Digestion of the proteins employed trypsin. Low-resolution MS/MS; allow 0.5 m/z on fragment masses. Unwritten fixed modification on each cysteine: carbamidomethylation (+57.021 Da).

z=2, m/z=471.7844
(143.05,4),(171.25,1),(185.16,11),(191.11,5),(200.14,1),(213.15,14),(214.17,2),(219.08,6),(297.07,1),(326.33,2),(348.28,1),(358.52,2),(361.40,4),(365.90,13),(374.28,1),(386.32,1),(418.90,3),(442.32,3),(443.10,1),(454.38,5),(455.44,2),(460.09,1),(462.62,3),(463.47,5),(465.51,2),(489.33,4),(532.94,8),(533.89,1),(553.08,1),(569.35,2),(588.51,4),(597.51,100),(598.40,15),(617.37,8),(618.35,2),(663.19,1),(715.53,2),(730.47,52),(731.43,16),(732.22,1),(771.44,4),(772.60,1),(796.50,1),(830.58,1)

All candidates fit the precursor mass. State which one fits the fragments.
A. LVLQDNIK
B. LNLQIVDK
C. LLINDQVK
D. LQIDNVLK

Answer A: LVLQDNIK.

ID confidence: high
Identified fragments: 185.16 (a2) | 213.15 (b2) | 326.33 (b3) | 365.90 (y6++) | 454.38 (b4) | 455.44 (b4 13C) | 489.33 (y4) | 617.37 (y5) | 618.35 (y5 13C) | 730.47 (y6) | 731.43 (y6 13C)